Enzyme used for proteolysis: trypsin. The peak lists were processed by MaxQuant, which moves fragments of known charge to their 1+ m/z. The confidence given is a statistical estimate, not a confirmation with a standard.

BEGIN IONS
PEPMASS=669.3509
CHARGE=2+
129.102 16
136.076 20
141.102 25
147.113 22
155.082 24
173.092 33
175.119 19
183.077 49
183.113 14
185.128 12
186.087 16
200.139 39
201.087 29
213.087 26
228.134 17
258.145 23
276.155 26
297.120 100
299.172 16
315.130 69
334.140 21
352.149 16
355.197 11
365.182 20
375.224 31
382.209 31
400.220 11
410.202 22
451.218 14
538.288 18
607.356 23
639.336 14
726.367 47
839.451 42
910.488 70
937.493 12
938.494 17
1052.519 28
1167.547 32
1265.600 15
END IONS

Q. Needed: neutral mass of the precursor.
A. With 1.00728 as the proton mass, (m/z − 1.00728) × 2 = 1336.687 Da.

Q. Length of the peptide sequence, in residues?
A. It contains 12 residues.

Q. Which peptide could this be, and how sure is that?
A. EANIAISTYVEK
Match probability: 0.90
Other contenders: EANIALSTYVEK (0.10)
The I/L forms fit the peaks equally well.

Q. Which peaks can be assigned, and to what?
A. {"129.102": "y1-H2O", "136.076": "imm Y", "147.113": "y1", "173.092": "a2", "183.077": "b2-H2O", "185.128": "int(IA)", "186.087": "int(AN)", "200.139": "int(NI-CO)", "201.087": "b2", "228.134": "int(NI)", "258.145": "y2-H2O", "276.155": "y2", "297.120": "b3-H2O", "299.172": "int(ANI)", "315.130": "b3", "334.140": "int(STY-H2O)", "352.149": "int(STY)", "375.224": "y3", "410.202": "b4-H2O", "451.218": "int(STYV)", "538.288": "y4", "639.336": "y5", "726.367": "y6", "839.451": "y7", "910.488": "y8"}

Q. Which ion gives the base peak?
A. m/z 297.120 represents b3-H2O, namely the first 3 residues (EAN), charge 1+ after loss of water.